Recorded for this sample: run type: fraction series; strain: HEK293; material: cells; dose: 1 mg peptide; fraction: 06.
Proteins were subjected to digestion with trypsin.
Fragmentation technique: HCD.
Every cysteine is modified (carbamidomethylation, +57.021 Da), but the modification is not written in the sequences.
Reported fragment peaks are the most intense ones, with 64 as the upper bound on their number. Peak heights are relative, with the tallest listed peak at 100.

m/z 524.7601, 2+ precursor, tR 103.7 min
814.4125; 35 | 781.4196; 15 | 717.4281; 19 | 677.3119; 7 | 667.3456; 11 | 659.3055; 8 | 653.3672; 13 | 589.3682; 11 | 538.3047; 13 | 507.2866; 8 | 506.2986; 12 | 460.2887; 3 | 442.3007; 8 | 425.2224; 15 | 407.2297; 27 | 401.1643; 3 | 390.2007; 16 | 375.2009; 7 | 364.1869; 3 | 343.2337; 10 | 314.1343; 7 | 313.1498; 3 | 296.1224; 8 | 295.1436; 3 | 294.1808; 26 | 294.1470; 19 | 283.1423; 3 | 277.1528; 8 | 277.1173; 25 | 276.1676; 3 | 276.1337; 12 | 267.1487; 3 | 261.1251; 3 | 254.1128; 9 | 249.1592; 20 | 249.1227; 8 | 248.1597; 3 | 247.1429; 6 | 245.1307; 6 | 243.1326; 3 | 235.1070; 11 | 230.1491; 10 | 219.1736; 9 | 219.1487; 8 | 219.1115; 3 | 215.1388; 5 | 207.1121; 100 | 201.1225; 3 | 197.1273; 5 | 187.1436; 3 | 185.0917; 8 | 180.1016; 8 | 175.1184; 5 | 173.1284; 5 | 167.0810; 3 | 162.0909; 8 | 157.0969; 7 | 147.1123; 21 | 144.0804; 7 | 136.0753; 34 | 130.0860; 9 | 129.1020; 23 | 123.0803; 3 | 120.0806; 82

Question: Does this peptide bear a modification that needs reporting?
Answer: Yep: deamidation on Q4.

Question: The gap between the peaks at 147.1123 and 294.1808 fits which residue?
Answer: For a gap of 147.0685, the match is phenylalanine (F), with residue mass 147.0684.

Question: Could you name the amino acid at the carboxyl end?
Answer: That is lysine (K).

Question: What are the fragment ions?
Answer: 147.1123 y1 +K, 294.1808 y2 +F, 425.2224 y3 +M, 538.3047 y4 +I, 667.3456 y5 +Q[Deamidated], 814.4125 y6 +F, 235.1070 b2 +SF, 129.1020 y1-H2O, 130.0860 y1-NH3, 276.1676 y2-H2O, 277.1528 y2-NH3, 207.1121 a2, 215.1388 internal Q[Deamidated]I-CO, 243.1326 internal Q[Deamidated]I, 245.1307 internal IM, 249.1227 internal FQ[Deamidated]-CO, 267.1487 internal FF-CO, 277.1173 internal FQ[Deamidated], 295.1436 internal FF, 390.2007 internal FQ[Deamidated]I, 120.0806 F immonium

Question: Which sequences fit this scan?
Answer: SFFQ[Deamidated]IMFK
Assignment confidence: very strong

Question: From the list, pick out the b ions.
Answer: b2.

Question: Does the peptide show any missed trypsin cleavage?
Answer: None present.

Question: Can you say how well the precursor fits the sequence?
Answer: The calculated m/z comes out at 524.7622, for an error of -4.1 ppm.

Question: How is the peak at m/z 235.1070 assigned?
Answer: m/z 235.1070, ion b2, the first 2 residues (SF), charge 1+.